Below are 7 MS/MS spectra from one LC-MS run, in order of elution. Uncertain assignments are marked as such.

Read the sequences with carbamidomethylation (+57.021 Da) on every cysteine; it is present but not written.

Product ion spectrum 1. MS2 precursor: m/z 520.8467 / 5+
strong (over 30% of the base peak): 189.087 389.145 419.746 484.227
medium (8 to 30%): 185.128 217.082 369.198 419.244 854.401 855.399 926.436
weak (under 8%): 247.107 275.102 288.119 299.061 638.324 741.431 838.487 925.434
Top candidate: SEALTIHHDQAGHQFETNVDGHR with an M+1 precursor 0.60 or other 0.40
What each peak is: 369.198 -> y3, 484.227 -> y4, 217.082 -> b2, 288.119 -> b3, 189.087 -> a2

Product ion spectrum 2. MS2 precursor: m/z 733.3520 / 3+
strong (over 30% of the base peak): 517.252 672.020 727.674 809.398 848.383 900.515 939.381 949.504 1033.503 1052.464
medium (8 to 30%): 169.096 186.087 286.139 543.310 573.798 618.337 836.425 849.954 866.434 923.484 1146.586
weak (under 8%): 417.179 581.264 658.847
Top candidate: NTDHLN(+0.98)ADGIIGKDDTWGVR 0.85 or other 0.15
Intensity explained: 60%; Protein match: Outer membrane protein H1 (oprH, Q88NM2); Protein's organism: Pseudomonas putida
What each peak is: 618.337 -> y5, 848.383 -> y7, 1033.503 -> y9, 517.252 -> y9^2, 1146.586 -> y10, 573.798 -> y10^2, 658.847 -> y12^2, 809.398 -> y15^2, 581.264 -> b5, 939.381 -> b9, 1052.464 -> b10, 727.674 -> p-17^3, 286.139 -> int(DGI)

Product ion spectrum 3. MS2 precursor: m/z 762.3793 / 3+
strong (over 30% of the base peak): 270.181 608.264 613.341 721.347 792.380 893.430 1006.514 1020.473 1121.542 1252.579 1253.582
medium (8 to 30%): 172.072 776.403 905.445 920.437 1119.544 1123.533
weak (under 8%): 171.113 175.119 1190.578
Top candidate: GNLYDAAQFLAVDEYPNVQR with an M+2 precursor 0.90
Intensity explained: 26%; Protein match: GSH-dependent disulfide bond oxidoreductase (yghU, Q88IR6); Protein's organism: Pseudomonas putida
What each peak is: 175.119 -> y1, 613.341 -> y5, 776.403 -> y6, 905.445 -> y7, 1020.473 -> y8, 1119.544 -> y9, 1190.578 -> y10, 172.072 -> b2

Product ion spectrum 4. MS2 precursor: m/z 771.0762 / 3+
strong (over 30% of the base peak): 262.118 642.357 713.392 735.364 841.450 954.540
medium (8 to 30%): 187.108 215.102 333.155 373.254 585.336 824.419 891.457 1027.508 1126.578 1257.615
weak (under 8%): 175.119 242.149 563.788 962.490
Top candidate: DVLNAAEKEGVMVLQAGPDVVR with an M+1 precursor 0.99
Intensity explained: 71%; Protein match: Acetylornithine aminotransferase (argD, P59319); Protein's organism: Pseudomonas putida
What each peak is: 175.119 -> y1, 373.254 -> y3, 585.336 -> y5, 642.357 -> y6, 713.392 -> y7, 954.540 -> y9, 215.102 -> b2, 841.450 -> b8, 1027.508 -> b10, 1126.578 -> b11, 563.788 -> b11^2, 1257.615 -> b12, 824.419 -> b8-17, 187.108 -> a2, 242.149 -> int(LQ)

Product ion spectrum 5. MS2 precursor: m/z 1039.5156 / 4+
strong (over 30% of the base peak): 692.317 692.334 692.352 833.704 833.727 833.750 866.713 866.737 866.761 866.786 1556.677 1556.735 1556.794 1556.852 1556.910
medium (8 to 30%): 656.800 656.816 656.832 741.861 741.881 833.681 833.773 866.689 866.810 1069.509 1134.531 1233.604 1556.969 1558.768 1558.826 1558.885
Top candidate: KGAGLDGDAVQYHAVSYEGFAPHQVPLIVECLTDNINR with an M+1 precursor 0.60 or other 0.40
What each peak is: 1134.531 -> y9, 1233.604 -> y10, 1556.794 -> y13, 656.816 -> b13^2, 692.334 -> b14^2, 741.861 -> b15^2, 833.727 -> b24^3, 866.761 -> b25^3

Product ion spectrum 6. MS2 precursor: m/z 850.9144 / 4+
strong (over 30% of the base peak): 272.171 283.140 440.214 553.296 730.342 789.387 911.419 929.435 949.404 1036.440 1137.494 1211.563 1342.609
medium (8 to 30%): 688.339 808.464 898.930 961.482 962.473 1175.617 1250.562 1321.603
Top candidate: GIAGSWEEVPGQMPDGAVIIAAITSCTNTSNPR with an M+1 precursor 0.90
Intensity explained: 84%; Protein match: aconitate hydratase (acnA-II, Q88KF4); Protein's organism: Pseudomonas putida
What each peak is: 272.171 -> y2, 688.339 -> y6, 789.387 -> y7, 949.404 -> y8, 1036.440 -> y9, 1137.494 -> y10, 1250.562 -> y11, 1321.603 -> y12, 929.435 -> b9, 1211.563 -> b12, 1342.609 -> b13, 911.419 -> b9-18, 283.140 -> int(PGQ), 440.214 -> int(PDGAV), 553.296 -> int(PDGAVI)

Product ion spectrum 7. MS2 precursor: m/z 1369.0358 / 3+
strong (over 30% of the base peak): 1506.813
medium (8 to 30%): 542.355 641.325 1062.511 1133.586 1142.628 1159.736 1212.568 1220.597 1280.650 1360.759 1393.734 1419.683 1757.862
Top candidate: AEDRVPDALVVDLLPAGLELEN(+0.98)QNLAQSAASLDNASSAVK 0.20 or AEDRVPDALVVDLLPAGLELENQN(+0.98)LAQSAASLDNASSAVK 0.15 or AEDRVPDALVVDLLPAGLELENQNLAQSAASLDNASSAVK with an M+1 precursor 0.10 or AEDRVPDALVVDLLPAGLELENQ(+0.98)NLAQSAASLDNASSAVK 0.05 or other 0.50
What each peak is for the leading candidate: 1133.586 -> y12, 1220.597 -> y13, 1419.683 -> y15, 1280.650 -> b12, 1393.734 -> b13, 1506.813 -> b14, 1757.862 -> y18-17

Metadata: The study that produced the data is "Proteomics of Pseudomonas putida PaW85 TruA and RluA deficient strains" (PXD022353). Organism: Pseudomonas putida KT2440. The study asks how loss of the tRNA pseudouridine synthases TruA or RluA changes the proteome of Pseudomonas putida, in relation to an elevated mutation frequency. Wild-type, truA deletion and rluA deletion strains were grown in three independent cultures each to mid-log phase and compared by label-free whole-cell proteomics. Sample conditions: strain: PaW85 (KT2440 isogenic); material: whole cells; genotype: wild type; medium: M9 glucose + casamino acids; time: mid-log phase. The protease here was trypsin. Instrument = LTQ Orbitrap XL.